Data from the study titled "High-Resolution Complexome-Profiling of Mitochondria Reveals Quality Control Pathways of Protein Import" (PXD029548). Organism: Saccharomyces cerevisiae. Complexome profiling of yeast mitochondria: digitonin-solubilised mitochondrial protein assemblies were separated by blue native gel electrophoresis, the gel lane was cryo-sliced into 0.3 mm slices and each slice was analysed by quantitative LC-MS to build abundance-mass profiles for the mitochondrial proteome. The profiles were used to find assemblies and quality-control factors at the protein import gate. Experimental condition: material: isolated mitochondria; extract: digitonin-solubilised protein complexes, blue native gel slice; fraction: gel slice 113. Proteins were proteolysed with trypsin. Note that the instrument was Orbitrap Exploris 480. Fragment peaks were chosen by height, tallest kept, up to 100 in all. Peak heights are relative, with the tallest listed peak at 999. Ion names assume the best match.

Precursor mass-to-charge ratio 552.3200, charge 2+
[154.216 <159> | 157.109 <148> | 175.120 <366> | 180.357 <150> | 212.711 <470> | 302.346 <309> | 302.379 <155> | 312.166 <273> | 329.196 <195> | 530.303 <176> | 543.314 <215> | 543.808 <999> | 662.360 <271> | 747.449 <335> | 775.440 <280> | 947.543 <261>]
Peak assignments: y1 175.120 | y3 329.196 | y9 947.543 | b6 662.360 | b7 775.440 | y1-H2O 157.109 | y3-NH3 312.166 | prec-H2O^2+ 543.314 | prec-NH3^2+ 543.808
ID: RTYIGALPGR, strong
Modifications: none
Chemical formula: C49H82N16O13
Monoisotopic mass: 1102.6247 Da
Precursor mass error: +0.7 ppm
Share of listed intensity explained: 63%
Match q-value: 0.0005
Protein's organism: Saccharomyces cerevisiae
Order taken from the database: T2-A6, P8-G9